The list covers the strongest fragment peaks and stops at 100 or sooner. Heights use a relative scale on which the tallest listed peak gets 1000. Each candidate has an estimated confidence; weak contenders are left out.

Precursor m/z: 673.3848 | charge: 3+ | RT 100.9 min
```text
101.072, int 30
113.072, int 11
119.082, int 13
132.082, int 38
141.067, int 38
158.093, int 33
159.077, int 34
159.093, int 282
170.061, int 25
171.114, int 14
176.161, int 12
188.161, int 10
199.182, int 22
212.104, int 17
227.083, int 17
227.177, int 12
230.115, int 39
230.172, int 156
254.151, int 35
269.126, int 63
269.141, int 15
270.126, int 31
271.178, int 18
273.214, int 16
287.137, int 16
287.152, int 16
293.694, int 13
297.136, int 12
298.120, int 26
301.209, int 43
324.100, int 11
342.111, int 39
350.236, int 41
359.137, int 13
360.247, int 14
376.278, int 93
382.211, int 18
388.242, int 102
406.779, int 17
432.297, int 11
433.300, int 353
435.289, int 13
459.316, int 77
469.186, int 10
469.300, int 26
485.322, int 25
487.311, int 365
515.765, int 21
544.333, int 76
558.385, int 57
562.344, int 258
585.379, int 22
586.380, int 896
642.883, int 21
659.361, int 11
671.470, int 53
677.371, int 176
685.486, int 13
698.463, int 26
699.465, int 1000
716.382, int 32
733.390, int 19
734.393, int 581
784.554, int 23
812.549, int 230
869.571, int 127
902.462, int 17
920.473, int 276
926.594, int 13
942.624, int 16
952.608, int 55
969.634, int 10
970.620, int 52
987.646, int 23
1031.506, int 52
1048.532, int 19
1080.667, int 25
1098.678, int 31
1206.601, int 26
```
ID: [+229.1629]-ASVVLIGTQWGDEGK[+229.1629] [confident, 99%]
Elemental formula: C85[13C]8H150N20[15N]2O27 | Error: +3.8 ppm | Share of listed intensity explained: 90% | Bonds covered: 14 of 14 | Species: Desulfitobacterium hafniense | Observed mass: 2017.133 Da | Stretches of unproven order: none
Labelled peaks: 699.47 -> b5, 586.38 -> b4, 734.39 -> y5, 487.31 -> b3, 433.30 -> y2, 159.09 -> imm W, 920.47 -> y6, 562.34 -> y3, 812.55 -> b6, 677.37 -> y4, 230.17 -> cleaved tag, 869.57 -> b7, 388.24 -> b2, 376.28 -> y1, 459.32 -> a3, 544.33 -> y3-H2O, 269.13 -> int GTQ-H2O, 558.39 -> a4, 952.61 -> b8-H2O, 671.47 -> a5, 970.62 -> b8, 1031.51 -> y7-NH3, 301.21 -> b1, 230.12 -> int TQ, 141.07 -> int GT-H2O, 159.08 -> int GT, 716.38 -> y5-H2O, 1098.68 -> b9, 101.07 -> imm Q, 469.30 -> b3-H2O, 1206.60 -> y9, 1080.67 -> b9-H2O, 784.55 -> a6, 199.18 -> int LI-CO, 515.77 -> y7-H2O^2, 1048.53 -> y7, 212.10 -> int TQ-H2O, 902.46 -> y6-H2O, 273.21 -> a1, 287.14 -> int GTQ, 942.62 -> a8, 171.11 -> int IG, 360.25 -> a2, 359.14 -> int WGD, 227.18 -> int LI, 659.36 -> y4-H2O

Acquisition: Sample species: Desulfitobacterium hafniense DCB-2. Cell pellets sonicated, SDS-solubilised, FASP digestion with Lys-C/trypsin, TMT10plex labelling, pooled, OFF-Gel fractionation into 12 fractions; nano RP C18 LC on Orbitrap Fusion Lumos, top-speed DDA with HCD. Sample conditions: strain: DCB-2; material: cells; extract: OFF-Gel peptide fraction; fraction: 02. The proteins were cleaved with trypsin. Data were collected with HCD fragmentation on Orbitrap Fusion Lumos.